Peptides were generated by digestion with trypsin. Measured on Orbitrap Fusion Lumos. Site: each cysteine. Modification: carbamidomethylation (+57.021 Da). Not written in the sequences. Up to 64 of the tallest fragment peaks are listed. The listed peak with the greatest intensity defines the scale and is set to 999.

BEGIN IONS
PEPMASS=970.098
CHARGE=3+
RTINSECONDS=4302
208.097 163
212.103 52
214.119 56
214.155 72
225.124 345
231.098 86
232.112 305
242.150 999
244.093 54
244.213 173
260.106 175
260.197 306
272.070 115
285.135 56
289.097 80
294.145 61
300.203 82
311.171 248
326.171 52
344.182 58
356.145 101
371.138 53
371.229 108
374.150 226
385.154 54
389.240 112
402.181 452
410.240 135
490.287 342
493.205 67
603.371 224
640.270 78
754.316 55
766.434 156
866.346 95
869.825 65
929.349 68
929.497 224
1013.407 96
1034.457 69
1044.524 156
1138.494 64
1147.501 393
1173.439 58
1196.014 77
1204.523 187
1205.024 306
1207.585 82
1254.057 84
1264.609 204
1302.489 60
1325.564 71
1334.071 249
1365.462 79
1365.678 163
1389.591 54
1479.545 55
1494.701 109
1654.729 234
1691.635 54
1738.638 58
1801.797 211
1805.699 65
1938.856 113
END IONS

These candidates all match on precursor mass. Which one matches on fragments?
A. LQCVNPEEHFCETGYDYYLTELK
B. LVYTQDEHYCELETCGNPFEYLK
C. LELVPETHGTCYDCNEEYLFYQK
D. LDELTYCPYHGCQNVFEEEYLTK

A, i.e. LQCVNPEEHFCETGYDYYLTELK.

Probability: 0.99
Peak assignments: y2 260.197; y3 389.240; y4 490.287; y5 603.371; y6 766.434; y7 929.497; y8 1044.524; y9 1207.585; y10 1264.609; y12 1494.701; y13 1654.729; y14 1801.797; y15 1938.856; y16(2+) 1034.457; y18(2+) 1147.501; y19(2+) 1204.523; y20(2+) 1254.057; y21(2+) 1334.071; b2 242.150; b3 402.181; y3-H2O 371.229; y18-H2O(2+) 1138.494; y19-NH3(2+) 1196.014; y21-NH3(2+) 1325.564; y22-NH3(2+) 1389.591; b2-NH3 225.124; b3-NH3 385.154; a2 214.155; internal NP 212.103; internal VN 214.119; internal ET 231.098; internal CV-CO 232.112; internal CV 260.106; internal HF 285.135; internal QC 289.097; internal VNP 311.171; internal LTE-H2O 326.171; internal LTE 344.182; internal PEE 356.145; internal CVN 374.150; internal PEEH 493.205; internal PEEHF 640.270; y19(2+) 13C 1205.024